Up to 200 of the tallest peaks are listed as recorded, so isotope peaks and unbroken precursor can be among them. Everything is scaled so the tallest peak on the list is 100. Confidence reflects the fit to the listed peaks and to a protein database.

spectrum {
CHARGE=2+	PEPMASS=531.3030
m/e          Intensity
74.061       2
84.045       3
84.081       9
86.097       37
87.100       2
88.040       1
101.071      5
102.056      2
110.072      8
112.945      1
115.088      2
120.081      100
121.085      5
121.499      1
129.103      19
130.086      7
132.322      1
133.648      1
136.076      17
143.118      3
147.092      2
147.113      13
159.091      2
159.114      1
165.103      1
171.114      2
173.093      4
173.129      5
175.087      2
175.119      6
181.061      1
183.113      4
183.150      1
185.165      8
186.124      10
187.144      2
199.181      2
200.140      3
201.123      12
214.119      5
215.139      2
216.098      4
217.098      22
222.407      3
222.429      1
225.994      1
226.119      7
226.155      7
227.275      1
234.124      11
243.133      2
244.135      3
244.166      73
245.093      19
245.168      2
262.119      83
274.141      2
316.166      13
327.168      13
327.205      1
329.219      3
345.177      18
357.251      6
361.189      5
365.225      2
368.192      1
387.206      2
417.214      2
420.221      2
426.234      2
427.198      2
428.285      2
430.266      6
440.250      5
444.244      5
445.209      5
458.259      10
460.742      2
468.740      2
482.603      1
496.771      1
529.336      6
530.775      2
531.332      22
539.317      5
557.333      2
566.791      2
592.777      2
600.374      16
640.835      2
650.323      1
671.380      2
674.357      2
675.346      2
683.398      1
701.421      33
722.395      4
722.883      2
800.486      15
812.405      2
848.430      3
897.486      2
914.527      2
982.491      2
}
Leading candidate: FNVTATAIPK
Estimated probability: 0.99
Formula: C49H80N12O14
Calculated monoisotopic mass: 1060.5917 Da
Share of listed intensity explained: 68%
Backbone bonds with an ion: 9 of 9
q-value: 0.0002
Protein: CDP-diacylglycerol--serine O-phosphatidyltransferase (SMACR_03504, A0A8S8ZGI6)
Taxon: Sordaria macrospora
Peak identities: 74.061 imm T, 84.081 imm K-NH3, 86.097 imm L/I, 87.100 imm L/I isotope, 120.081 imm F, 121.085 imm F isotope, 129.103 y1-H2O+, 130.086 y1-NH3+, 147.113 y1+, 173.093 int TA, 173.129 int VT-CO, 183.113 int VT-H2O, 186.124 int NV-CO, 201.123 int VT, 214.119 int NV, 226.155 y2-H2O+, 234.124 a2+, 244.166 y2+, 245.093 b2-NH3+, 245.168 y2+ isotope, 262.119 b2+, 274.141 int TAT, 345.177 int TATA, 357.251 y3+, 361.189 b3+, 428.285 y4+, 445.209 b4-NH3+, 529.336 y5+, 600.374 y6+, 701.421 y7+, 800.486 y8+, 897.486 b9-H2O+, 914.527 y9+

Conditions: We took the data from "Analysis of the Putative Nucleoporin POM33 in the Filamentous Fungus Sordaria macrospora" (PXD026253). The sample analysed here came from Sordaria macrospora. Sample details: material: mycelium; medium: biomalt maize medium (BMM), liquid; time: 3 days growth; extract: anti-TagRFP-T pulldown, in-gel tryptic digest. Proteins were digested with trypsin. Acquisition instrument: Q Exactive HF. Multiply charged fragments may be listed at their singly charged m/z, since the data were charge-deconvoluted.